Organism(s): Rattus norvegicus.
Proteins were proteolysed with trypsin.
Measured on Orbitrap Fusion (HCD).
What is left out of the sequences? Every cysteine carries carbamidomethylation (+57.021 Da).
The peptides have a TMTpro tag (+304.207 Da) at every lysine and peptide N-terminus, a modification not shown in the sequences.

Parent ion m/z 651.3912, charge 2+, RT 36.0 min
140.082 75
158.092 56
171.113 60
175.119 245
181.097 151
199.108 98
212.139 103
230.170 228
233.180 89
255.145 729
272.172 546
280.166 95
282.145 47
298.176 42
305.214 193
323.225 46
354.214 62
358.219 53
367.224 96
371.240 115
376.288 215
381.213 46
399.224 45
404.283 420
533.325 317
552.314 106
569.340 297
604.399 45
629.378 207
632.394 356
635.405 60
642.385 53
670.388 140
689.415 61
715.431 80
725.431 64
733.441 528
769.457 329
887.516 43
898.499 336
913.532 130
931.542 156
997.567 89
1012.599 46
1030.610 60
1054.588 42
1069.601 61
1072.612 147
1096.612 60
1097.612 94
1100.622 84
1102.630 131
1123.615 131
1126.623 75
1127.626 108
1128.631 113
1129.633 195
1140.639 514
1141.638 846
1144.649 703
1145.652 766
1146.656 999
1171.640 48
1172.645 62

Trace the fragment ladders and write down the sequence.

With m/z 651.3912 and charge 2+, the precursor has a neutral mass of 1300.768 Da.

Reading the y ions from the C-terminus, with water plus a proton (19.018) as the start:
y1 175.119: +156.101 = R
y2 272.172: +97.053 = P
y3 371.240: +99.068 = V
y5 569.340: +198.100 = a gap, perhaps P + T
y6 670.388: +101.048 = T
y7 769.457: +99.069 = V
y8 898.499: +129.042 = E
From the last y ion to the intact peptide (MH+): 403.28 = V with the terminal +304.21

For the b series, read from the N-terminus and start from a proton (1.007):
b1 404.283: +403.276 = V with the terminal +304.21
b2 533.325: +129.042 = E
b3 632.394: +99.069 = V
b4 733.441: +101.047 = T
b6 931.542: +198.101 = a gap, perhaps P + T
b7 1030.610: +99.068 = V
Interval from the last b ion to the full peptide (MH+ less H2O): 253.15 = a gap, perhaps P + R

Reading, N- to C-terminus: VEVT[198.101]VPR (unresolved stretches are given as masses).

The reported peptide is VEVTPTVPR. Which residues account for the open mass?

- PT: calculated 198.100, observed 198.101
Total: 1300.768 Da calculated, 1300.768 Da from the precursor.

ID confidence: near certain
Matched peaks: y1-17 at 158.092, internal TP-28 at 171.113, y1 at 175.119, internal TP-18 at 181.097, internal TP at 199.108, y2-17 at 255.145, y2 at 272.172, internal VTP-18 at 280.166, internal VTP at 298.176, whole tag at 305.214, y3-17 at 354.214, y3 at 371.240, a1 at 376.288, internal VTPT at 399.224, b1 at 404.283, b2 at 533.325, y5-17 at 552.314, y5 at 569.340, a3 at 604.399, b3 at 632.394, precursor-18^2 at 642.385, y6 at 670.388, b4-18 at 715.431, b4 at 733.441, y7 at 769.457, y8 at 898.499, b6-18 at 913.532, b6 at 931.542, b7-18 at 1012.599, b7 at 1030.610